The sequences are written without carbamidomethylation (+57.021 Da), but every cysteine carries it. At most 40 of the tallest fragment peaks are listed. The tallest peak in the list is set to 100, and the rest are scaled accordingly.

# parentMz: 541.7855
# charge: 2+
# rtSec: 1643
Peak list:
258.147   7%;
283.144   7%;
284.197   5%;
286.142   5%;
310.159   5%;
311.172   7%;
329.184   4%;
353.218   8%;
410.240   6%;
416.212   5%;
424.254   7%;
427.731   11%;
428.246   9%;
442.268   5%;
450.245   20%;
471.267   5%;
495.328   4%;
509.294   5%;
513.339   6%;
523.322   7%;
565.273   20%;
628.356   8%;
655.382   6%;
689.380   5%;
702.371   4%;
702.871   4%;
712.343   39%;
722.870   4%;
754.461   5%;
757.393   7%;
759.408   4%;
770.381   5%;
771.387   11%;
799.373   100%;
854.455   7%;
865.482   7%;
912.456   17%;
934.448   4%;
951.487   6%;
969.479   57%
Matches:
* LGLSFDQFR: 99%
PTMs: none
Elemental formula: C50H75N13O14
Calculated mass: 1081.5556 Da
Mass error: +0.7 ppm
Matched intensity: 61%
Backbone bonds with an ion: 6 of 8
Precursor neutral mass: 1081.556 Da
Stretches of unproven order: Q7-R9
Fragment matches: 450.25 = y3, 565.27 = y4, 283.14 = y4++, 712.34 = y5, 799.37 = y6, 912.46 = y7, 969.48 = y8, 284.20 = b3, 353.22 = b4-H2O, 258.15 = int GLS

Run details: Sample species: Myxococcus xanthus. Sample details: material: cells; treatment: biotin 100 µM and cephalexin 35 µg/ml; time: 4 h; medium: 1% CTT liquid medium; extract: streptavidin enrichment of biotinylated proteins, on-bead tryptic digest. Digestion: trypsin. Instrument = Orbitrap Exploris 480; fragmentation = HCD.